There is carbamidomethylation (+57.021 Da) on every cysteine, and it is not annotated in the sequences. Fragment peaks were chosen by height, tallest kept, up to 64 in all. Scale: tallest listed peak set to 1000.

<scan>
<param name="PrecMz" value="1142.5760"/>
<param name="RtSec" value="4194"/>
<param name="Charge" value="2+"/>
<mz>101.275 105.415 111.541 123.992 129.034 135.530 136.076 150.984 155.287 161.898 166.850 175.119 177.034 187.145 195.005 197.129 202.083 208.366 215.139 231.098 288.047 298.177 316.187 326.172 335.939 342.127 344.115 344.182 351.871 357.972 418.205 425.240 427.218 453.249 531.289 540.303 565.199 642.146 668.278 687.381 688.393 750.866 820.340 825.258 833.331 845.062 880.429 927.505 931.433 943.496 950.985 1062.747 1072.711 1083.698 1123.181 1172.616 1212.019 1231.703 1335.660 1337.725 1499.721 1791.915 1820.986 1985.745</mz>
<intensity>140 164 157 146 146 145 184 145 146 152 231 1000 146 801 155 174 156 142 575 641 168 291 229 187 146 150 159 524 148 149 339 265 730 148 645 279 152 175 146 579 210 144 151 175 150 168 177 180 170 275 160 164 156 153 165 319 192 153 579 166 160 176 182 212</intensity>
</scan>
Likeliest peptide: TLTELVEYYTQQQGVLQDR (confidence 99%)
Modified residues: none
Formula: C100H158N26O35
Calculated monoisotopic mass: 2283.1383 Da
Mass error: -0.4 ppm
Backbone bonds with an ion: 8 of 18
Protein: Tyrosine-protein phosphatase non-receptor type 6 (PTPN6, P29350)
Residues: 71-89
Precursor neutral mass: 2283.137 Da
Assignments: [(136.076, "Imm-Y"), (175.119, "y1"), (187.145, "a2"), (197.129, "b2-H2O"), (215.139, "b2"), (231.098, "int. TE"), (298.177, "b3-H2O"), (316.187, "b3"), (326.172, "int. LTE-H2O"), (344.182, "int. LTE"), (418.205, "y3"), (427.218, "b4-H2O"), (531.289, "y4"), (540.303, "b5-H2O"), (687.381, "y6"), (943.496, "y8"), (1335.660, "y11")]

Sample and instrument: Source species: Homo sapiens. Experimental condition: clinical group: histologically normal; time: adult; material: monocytes; extract: basic reversed-phase peptide fractionation; method: basic reversed-phase fractionation, LTQ Orbitrap Velos; fraction: 16. Fragmented by HCD.